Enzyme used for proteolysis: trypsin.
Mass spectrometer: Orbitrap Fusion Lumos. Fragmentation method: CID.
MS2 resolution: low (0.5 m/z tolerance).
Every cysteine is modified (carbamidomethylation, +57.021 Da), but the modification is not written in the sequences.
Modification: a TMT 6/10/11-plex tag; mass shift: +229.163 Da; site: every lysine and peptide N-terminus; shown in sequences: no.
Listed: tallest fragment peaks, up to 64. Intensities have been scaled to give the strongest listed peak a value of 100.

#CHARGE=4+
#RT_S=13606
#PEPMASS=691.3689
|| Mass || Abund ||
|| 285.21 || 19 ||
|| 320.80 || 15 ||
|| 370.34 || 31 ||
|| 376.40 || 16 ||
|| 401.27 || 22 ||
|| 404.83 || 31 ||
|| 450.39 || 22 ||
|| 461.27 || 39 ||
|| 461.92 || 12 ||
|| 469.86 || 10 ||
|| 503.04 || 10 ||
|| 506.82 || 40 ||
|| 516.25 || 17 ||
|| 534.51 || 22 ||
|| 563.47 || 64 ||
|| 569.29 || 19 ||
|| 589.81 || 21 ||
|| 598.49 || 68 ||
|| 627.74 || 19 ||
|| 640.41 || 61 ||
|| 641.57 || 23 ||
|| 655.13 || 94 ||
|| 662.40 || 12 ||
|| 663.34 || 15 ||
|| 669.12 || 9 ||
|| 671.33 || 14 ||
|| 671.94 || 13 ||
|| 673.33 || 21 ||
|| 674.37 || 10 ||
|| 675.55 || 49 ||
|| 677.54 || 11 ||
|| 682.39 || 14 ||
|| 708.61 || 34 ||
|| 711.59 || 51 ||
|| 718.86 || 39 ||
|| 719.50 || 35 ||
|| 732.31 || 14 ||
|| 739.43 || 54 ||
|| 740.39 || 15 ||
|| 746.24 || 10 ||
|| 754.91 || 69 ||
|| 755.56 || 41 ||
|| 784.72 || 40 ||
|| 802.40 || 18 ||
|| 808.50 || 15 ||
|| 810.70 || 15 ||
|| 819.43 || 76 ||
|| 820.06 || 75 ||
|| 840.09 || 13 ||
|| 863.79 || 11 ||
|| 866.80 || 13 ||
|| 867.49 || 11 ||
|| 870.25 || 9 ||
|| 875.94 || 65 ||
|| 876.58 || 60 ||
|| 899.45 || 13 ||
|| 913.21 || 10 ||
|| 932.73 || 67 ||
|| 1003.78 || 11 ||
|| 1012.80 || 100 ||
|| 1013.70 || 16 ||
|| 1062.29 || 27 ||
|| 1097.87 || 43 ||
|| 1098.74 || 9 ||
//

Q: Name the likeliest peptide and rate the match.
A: GNPAAVCLLESILQEDAHQQIAR, probable

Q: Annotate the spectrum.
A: 469.86 y8++, 534.51 y9++ +E, 655.13 y11++ +LQ, 711.59 y12++ +I, 754.91 y13++ +S, 819.43 y14++ +E, 875.94 y15++ +L, 932.73 y16++ +L, 1012.80 y17++ +C, 675.55 y17+++, 1062.29 y18++ +V, 708.61 y18+++, 1097.87 y19++ +A, 732.31 y19+++, 401.27 b2 +GN, 569.29 b4 +PA, 640.41 b5 +A, 739.43 b6 +V, 899.45 b7 +C, 671.33 b11++, 784.72 b13++ +IL, 913.21 b15++ +QE, 662.40 b11-H2O++, 641.57 b5 isotope, 740.39 b6 isotope

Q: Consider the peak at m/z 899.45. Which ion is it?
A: The peak at m/z 899.45 belongs to b7, i.e. the first 7 residues (GNPAAVC), charge 1+.

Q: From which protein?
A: Phenazine biosynthesis-like domain-containing protein (Pbld, Q68G31), residues 18 to 40 (other genes whose proteins hold it: 1).

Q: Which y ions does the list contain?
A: y8, y9, y11, y12, y13, y14, y15, y16, y17, y18 and y19.